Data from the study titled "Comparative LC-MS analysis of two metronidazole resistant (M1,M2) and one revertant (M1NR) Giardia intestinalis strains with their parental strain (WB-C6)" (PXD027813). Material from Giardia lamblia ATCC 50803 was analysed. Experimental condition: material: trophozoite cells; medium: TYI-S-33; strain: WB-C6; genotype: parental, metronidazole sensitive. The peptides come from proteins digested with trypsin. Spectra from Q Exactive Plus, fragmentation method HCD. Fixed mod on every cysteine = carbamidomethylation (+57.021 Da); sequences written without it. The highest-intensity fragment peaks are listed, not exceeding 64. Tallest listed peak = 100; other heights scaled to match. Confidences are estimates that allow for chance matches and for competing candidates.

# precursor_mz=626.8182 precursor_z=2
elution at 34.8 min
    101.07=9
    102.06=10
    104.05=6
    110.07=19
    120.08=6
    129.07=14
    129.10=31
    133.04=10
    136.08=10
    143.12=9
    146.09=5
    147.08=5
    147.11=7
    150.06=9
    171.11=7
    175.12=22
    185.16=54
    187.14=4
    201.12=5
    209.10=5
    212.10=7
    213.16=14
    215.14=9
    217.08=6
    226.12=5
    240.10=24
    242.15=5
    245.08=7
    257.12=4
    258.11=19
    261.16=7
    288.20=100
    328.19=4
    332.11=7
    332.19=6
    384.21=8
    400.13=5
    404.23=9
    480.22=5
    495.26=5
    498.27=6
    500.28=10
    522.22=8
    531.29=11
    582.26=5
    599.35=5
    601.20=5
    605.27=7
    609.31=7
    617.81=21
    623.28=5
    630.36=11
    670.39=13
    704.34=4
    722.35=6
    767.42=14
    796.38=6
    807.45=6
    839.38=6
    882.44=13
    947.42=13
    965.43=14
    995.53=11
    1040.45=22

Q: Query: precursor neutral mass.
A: 1251.622 Da [(m/z − 1.00728) × 2].

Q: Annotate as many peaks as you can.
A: 101.07 -> imm Q, 102.06 -> a1, 110.07 -> imm H, 175.12 -> y1, 240.10 -> b2-H2O, 242.15 -> internal-QL, 258.11 -> b2, 288.20 -> y2, 384.21 -> y6²⁺, 480.22 -> internal-DHVQ, 498.27 -> y8²⁺, 531.29 -> y4, 605.27 -> b5-H2O, 617.81 -> precursor-H2O²⁺, 623.28 -> b5, 630.36 -> y5, 704.34 -> b6-H2O, 722.35 -> b6, 767.42 -> y6, 882.44 -> y7, 947.42 -> b8-H2O, 965.43 -> b8, 995.53 -> y8

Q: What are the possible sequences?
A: EQLDHVQDIR
Probability correct: 0.99

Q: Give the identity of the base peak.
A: The annotation at m/z 288.20 is y2, which stands for the last 2 residues (IR), charge 1+.